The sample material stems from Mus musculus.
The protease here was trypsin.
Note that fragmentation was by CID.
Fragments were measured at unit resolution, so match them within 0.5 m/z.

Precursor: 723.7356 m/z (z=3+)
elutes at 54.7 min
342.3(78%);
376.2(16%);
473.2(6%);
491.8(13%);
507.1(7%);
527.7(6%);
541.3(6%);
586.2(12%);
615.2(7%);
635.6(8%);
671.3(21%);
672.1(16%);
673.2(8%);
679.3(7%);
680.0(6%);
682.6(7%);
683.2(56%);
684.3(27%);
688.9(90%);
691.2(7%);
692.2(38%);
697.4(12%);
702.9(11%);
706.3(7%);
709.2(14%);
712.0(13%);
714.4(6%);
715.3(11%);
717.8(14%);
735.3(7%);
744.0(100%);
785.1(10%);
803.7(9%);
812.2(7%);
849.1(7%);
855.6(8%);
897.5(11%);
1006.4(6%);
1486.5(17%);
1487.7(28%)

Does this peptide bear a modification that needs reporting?
Yes, it bears a TMT 6/10/11-plex tag on the N-terminus and a TMT 6/10/11-plex tag on K15.

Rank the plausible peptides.
[+229.1629]-NQSLSLQNDQEPPLK[+229.1629] (confidence 0.99)

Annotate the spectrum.
744.0: b11^2; 342.3: y4^2; 683.2: y4; 684.3: y4+i; 1486.5: b11; 376.2: y1; 717.8: parent-18^3; 491.8: b7-18^2; 586.2: y3; 897.5: b14^2; 812.2: y5; 706.3: y10^2; 615.2: b9^2; 679.3: b10^2

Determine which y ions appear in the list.
y1, y3, y4, y5 and y10.